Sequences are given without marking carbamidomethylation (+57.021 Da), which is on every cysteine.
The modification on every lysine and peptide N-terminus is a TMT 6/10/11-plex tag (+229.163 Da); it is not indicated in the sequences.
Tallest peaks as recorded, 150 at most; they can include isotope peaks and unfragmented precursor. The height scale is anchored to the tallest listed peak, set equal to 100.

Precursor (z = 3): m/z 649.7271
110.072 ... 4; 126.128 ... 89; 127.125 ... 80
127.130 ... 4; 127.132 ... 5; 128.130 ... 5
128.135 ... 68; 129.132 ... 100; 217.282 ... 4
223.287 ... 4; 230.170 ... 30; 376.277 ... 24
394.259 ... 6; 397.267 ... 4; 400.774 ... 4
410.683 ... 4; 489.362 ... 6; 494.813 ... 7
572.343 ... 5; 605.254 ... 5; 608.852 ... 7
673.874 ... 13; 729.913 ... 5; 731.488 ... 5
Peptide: KVNSEAEEILK
Confidence in the match: 0.90
Not ruled out: none close
Modifications: only the fixed ones; Monoisotopic mass: 1946.1657 Da; Mass error: -3.2 ppm; Bonds covered: 4 of 10; From protein: Trifunctional enzyme subunit alpha, mitochondrial (hadhaa, A7YT47); Residues: 645-655; Organism: Danio rerio; Order not shown by the fragments: K1-N3, S4-E7, E8-I9
Peak assignments: tag reporter = 129.132; tag reporter = 126.128; tag reporter = 127.125; tag reporter = 128.135; cleaved tag = 230.170; y1 = 376.277; b7^2 = 608.852; y2 = 489.362; y4 = 731.488; tag reporter = 127.132; tag reporter = 128.130; b9^2 = 729.913; b3^2 = 400.774; tag reporter = 127.130

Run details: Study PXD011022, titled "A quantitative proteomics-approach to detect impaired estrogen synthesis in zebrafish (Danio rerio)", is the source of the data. The sample was prepared from Danio rerio. For digestion, trypsin was used. Measured on Q Exactive.